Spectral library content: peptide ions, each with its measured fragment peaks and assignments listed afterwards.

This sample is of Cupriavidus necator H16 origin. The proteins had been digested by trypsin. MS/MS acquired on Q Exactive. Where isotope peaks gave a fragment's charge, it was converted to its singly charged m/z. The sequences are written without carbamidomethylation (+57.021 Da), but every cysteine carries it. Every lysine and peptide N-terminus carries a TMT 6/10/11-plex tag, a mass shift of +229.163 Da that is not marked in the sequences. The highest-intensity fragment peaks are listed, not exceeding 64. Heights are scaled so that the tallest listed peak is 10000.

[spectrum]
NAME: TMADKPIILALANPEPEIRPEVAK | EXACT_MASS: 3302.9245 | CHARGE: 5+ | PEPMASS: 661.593
Peak         mz           Intensity    Ion
1            1267.761     10000        y9
2            1328.805     7451         b8
3            1512.926     7251         b10
4            1493.856     6113         y11
5            1215.721     5469         b7
6            1441.889     5371         b9
7            1005.584     3608         b5
8            1041.666     1879         y7
9            1626.010     1490         b11
10           1607.900     1444         y12
11           1187.726     1281         a7
12           230.172      1259         intact tag
13           1102.638     1072         b6
14           227.104      1039         int(PE)
15           1618.866     909
16           1697.048     879          b12
17           1378.794     832          y10-H2O
18           199.109      824          int(PE-CO)
19           772.480      815          y5
20           1678.936     737          y13
21           648.324      722          b4
22           376.277      707          y1
23           110.072      688
24           1113.640     682
25           1811.088     670          b13
26           1983.179     640
27           1300.811     638          a8
28           1457.836     594
29           1396.798     500          y10
30           2642.508     464
31           120.082      446
32           1339.743     433
33           1475.846     419          y11-H2O
34           1170.709     417          y8
35           1573.850     405
36           1562.881     398
37           185.130      345          int(LA)
38           175.120      343
39           157.135      342          int(LA-CO)
40           1413.894     332          a9
41           447.315      325          y2
42           136.077      321
43           546.384      288          y3
44           1919.994     282
45           473.331      281
46           1590.873     273          y12-NH3
47           1250.738     272          y9-NH3
48           183.150      271          int(PI-CO)
49           307.094      270
50           1484.932     221          a10
51           102.056      202          immonium E
52           962.541      197
53           869.399      195
54           496.290      187          int(PEIR)
55           195.077      186
56           722.334      176
57           211.145      170          int(PI)
58           1792.021     166          y14
59           173.151      159
60           928.580      159          y6
61           477.326      153
62           331.220      150          b1
63           534.267      145
64           550.304      141
Certainty: 99%

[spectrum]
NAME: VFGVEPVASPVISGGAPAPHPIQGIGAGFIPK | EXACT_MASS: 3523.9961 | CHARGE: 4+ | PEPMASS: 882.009
Peak         mz           Intensity    Ion
1            473.332      10000        y2
2            761.442      8354         b5
3            169.135      3235         int(PV-CO)
4            197.130      2664         int(PV)
5            1097.622     2590         b9-H2O
6            230.172      2532         intact tag
7            1028.601     2517         b8
8            1115.634     2461         b9
9            957.564      2457         b7
10           376.278      2434         y1
11           632.400      2184         b4
12           1829.072     2157         y16
13           858.496      2094         b6
14           2101.179     2076         y20
15           1426.865     1637         y12
16           2014.153     1464         y19
17           1660.985     1281         y14
18           120.082      1204         immonium F
19           2214.266     1194         y21
20           533.332      1084         b3
21           2644.520     1068
22           235.120      972          int(PH)
23           918.564      967          y7
24           337.189      916          int(APAP)
25           1154.641     911
26           284.162      883          int(SPV)
27           1083.603     872
28           586.415      843          y3
29           929.572      829          a7
30           329.240      819          b1
31           832.500      804
32           783.495      792
33           790.505      786          y5
34           403.211      733          int(PAPH)
35           1088.667     683          y9
36           110.072      676          immonium H
37           2608.297     649
38           268.167      606          int(PVA)
39           175.120      595
40           207.125      590          int(PH-CO)
41           1957.128     568          y18
42           355.199      564          int(PVAS)
43           136.077      543
44           675.323      539
45           684.423      537
46           604.405      536          a4
47           1074.572     525
48           945.583      482
49           1311.743     481
50           1012.570     456
51           227.104      454          int(EP)
52           169.098      424          int(AP)
53           310.214      406          int(PVI)
54           185.093      403          int(SP)
55           237.169      398          y2 2+
56           529.320      384
57           102.056      367          immonium E
58           183.150      365
59           570.384      357
60           1194.673     356          b10-H2O
61           733.439      355
62           476.309      355          b2
63           159.092      350
64           457.300      336
Certainty: 99%

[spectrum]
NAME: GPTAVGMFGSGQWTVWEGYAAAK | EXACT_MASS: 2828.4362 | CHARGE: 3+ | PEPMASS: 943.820
Peak         mz           Intensity    Ion
1            376.278      10000        y1
2            159.093      9625         immonium W
3            843.462      9313         b7
4            447.315      8773         y2
5            230.171      8702         intact tag
6            518.352      8586         y3
7            809.473      8082         y6
8            589.389      6766         y4
9            712.421      6713         b6
10           990.531      6646         b8
11           655.399      6026         b5
12           120.082      5718         immonium F
13           1124.595     5517         y8
14           1319.664     4996         b12
15           556.331      4799         b4
16           1047.552     4081         b9
17           938.516      3894         y7
18           1134.585     3185         b10
19           136.077      2993         immonium Y
20           2830.478     2988
21           1505.744     2727         b13
22           1503.898     2357
23           815.467      1942         a7
24           1191.605     1857         b11
25           175.120      1850
26           316.131      1550         int(WE)
27           1459.722     1364
28           104.054      1285         immonium M
29           110.072      1249
30           1390.822     1212
31           270.125      1209         int(WT-H2O)
32           1291.671     1179         a12
33           528.336      1159         a4
34           627.405      1152         a5
35           186.088      1136         int(GQ)
36           273.119      1133         int(SGQ)
37           753.454      1093
38           1891.940     1055         b16
39           173.151      1054
40           253.099      1052
41           485.293      1029         b3
42           1324.705     1006         y10
43           477.211      941
44           288.136      932          int(WT)
45           1885.975     928
46           1106.585     905          y8-H2O
47           299.105      875
48           330.143      873          int(GSGQ)
49           1190.622     873
50           373.153      870          int(WEG)
51           287.193      866          b1
52           101.072      859          immonium Q
53           132.082      839
54           2810.457     803
55           201.125      790          int(TV)
56           170.061      771
57           186.154      770
58           187.072      755          int(EG)
59           292.131      747          int(FGS)
60           962.529      744          a8
61           300.156      740
62           169.135      732
63           145.062      728          int(GS)
64           272.161      716          int(TAV)
Certainty: 99%